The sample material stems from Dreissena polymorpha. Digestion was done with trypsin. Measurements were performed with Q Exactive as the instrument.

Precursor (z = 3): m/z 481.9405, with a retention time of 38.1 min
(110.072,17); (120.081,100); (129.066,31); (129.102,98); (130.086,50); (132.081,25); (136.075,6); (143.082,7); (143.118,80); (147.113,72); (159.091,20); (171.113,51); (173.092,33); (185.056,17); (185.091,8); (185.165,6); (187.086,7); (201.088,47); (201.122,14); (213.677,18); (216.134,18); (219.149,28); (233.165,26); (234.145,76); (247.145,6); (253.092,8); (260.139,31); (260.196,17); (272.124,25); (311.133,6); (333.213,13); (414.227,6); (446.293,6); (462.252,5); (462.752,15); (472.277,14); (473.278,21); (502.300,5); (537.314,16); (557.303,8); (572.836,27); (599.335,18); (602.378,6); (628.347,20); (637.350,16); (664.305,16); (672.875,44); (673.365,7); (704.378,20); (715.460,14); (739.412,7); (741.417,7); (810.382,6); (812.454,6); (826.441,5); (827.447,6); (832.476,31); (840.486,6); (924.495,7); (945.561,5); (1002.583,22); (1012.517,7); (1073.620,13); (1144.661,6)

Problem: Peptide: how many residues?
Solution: It contains 14 residues.

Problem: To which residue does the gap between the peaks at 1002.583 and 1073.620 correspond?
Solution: Between the peaks lies a gap of 71.037, matching alanine (A), for which the residue mass is 71.037.

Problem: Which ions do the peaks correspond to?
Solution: int AG = 129.066, y1-H2O = 129.102, y1-NH3 = 130.086, int AA = 143.082, a2 = 143.118, y1 = 147.113, b2 = 171.113, int AE-CO = 173.092, int AE = 201.088, y2-H2O = 216.134, y2 = 234.145, int AEA = 272.124, y3 = 333.213, y4 = 446.293, y8²⁺ = 473.278, y10²⁺ = 537.314, y11²⁺ = 572.836, y12-H2O²⁺ = 628.347, y12²⁺ = 637.350, y13²⁺ = 672.875, y6 = 704.378, y7 = 832.476, y8 = 945.561, y9 = 1002.583, y10 = 1073.620, y11 = 1144.661

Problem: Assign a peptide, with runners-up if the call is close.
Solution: {"VAEAAGIKEELVSK": 0.99}

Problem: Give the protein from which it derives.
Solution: NAC-A/B domain-containing protein (DPMN_080281, A0A9D3YUQ8), residues 43 to 56.

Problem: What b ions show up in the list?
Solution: b2.

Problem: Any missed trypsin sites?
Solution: 1 altogether: after K8.